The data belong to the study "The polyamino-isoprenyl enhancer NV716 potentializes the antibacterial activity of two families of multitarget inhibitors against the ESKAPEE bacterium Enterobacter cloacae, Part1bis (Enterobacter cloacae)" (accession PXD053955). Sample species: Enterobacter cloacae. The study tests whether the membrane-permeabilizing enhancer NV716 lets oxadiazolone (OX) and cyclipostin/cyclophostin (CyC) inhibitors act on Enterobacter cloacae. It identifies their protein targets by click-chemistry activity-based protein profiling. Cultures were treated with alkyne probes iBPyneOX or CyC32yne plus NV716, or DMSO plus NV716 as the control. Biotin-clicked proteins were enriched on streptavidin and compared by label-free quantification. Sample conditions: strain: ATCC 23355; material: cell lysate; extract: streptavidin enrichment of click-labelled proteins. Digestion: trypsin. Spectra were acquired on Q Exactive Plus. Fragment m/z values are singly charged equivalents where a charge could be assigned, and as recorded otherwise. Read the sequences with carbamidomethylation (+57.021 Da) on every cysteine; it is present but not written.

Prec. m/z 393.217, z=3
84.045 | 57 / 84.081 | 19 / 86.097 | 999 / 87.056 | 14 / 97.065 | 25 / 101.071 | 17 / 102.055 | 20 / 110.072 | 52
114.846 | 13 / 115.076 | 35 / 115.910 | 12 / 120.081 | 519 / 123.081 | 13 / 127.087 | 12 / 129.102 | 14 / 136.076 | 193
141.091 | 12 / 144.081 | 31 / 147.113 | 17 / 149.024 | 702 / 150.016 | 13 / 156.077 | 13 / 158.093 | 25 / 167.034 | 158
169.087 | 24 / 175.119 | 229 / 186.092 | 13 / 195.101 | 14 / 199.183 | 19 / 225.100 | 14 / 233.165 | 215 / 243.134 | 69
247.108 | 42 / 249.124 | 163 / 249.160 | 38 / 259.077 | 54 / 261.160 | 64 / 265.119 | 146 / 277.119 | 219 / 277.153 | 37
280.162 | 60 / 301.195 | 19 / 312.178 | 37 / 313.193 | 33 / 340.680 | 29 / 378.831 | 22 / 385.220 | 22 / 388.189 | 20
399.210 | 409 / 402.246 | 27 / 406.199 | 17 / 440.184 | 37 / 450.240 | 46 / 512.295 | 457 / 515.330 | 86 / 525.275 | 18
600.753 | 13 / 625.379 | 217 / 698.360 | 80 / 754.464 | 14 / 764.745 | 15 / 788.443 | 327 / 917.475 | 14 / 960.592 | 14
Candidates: {"LFEYLLSHR": "confident, 99%"}
Mods: none
Molecular formula: C56H84N14O14
Monoisotopic mass: 1176.6291 Da
Explained intensity: 70%
Bonds covered: 7 of 8
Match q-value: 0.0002
Precursor neutral mass: 1176.629 Da
Residues whose order the peaks leave open: L1-F2
Fragment assignments: 84.045 is Imm-E-H2O; 86.097 is Imm-L/I; 102.055 is Imm-E; 110.072 is Imm-H; 120.081 is Imm-F; 136.076 is Imm-Y; 158.093 is y1-NH3; 175.119 is y1; 225.100 is SH internal; 233.165 is a2; 249.124 is FE-CO internal; 249.160 is YL-CO internal; 261.160 is b2; 277.119 is FE internal; 277.153 is YL internal; 312.178 is y2; 313.193 is y5++; 388.189 is EYL-H2O internal; 399.210 is y3; 406.199 is EYL internal; 440.184 is FEY internal; 450.240 is y7-H2O++; 512.295 is y4; 625.379 is y5; 788.443 is y6